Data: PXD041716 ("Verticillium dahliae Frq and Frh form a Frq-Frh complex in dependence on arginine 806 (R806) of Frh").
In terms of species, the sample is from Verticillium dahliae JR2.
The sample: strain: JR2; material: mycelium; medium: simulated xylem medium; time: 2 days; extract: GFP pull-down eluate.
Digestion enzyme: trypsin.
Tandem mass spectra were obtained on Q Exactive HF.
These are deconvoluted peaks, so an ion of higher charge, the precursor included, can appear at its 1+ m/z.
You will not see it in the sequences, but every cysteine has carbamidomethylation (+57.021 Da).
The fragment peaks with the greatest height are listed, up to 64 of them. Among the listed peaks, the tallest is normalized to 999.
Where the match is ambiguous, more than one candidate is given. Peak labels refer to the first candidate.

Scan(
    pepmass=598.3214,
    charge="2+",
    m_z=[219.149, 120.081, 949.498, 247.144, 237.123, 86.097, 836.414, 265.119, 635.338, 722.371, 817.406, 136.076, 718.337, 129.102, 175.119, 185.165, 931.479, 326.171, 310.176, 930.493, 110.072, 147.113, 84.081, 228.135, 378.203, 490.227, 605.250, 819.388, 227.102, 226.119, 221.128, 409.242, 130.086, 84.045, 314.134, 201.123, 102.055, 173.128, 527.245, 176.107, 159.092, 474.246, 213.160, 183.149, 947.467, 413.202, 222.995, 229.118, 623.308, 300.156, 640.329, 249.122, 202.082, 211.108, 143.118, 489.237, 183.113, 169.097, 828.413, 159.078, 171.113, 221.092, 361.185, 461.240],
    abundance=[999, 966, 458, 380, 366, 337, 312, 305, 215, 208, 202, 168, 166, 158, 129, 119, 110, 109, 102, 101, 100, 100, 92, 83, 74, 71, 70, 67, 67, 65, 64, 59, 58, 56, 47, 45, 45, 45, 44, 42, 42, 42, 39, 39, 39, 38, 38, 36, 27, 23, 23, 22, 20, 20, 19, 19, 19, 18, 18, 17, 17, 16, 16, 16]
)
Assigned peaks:
* 147.113 = y1
* 310.176 = y2
* 409.242 = y3
* 635.338 = y5
* 722.371 = y6
* 836.414 = y7
* 949.498 = y8
* 247.144 = b2
* 129.102 = y1-H2O
* 130.086 = y1-NH3
* 819.388 = y7-NH3
* 931.479 = y8-H2O
* 219.149 = a2
* 185.165 = int VI-CO
* 201.123 = int EV-CO
* 202.082 = int NS
* 211.108 = int EV-H2O
* 213.160 = int VI
* 227.102 = int PE
* 228.135 = int IN
* 229.118 = int EV
* 314.134 = int SPE
* 326.171 = int PEV
* 413.202 = int SPEV
* 489.237 = int PEVY
* 84.045 = imm E-H2O
* 84.081 = imm K-NH3
* 86.097 = imm L/I
* 102.055 = imm E
* 120.081 = imm F
* 136.076 = imm Y
Hits: {"FVINSPEVYK": "99%"}
Chemical formula: C57H86N12O16; Theoretical neutral mass: 1194.6285 Da; Intensity explained: 71%; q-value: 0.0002; Precursor neutral mass: 1194.628 Da; Cleavage: one end was not made by the enzyme; Order not shown by the fragments: F1-V2, P6-E7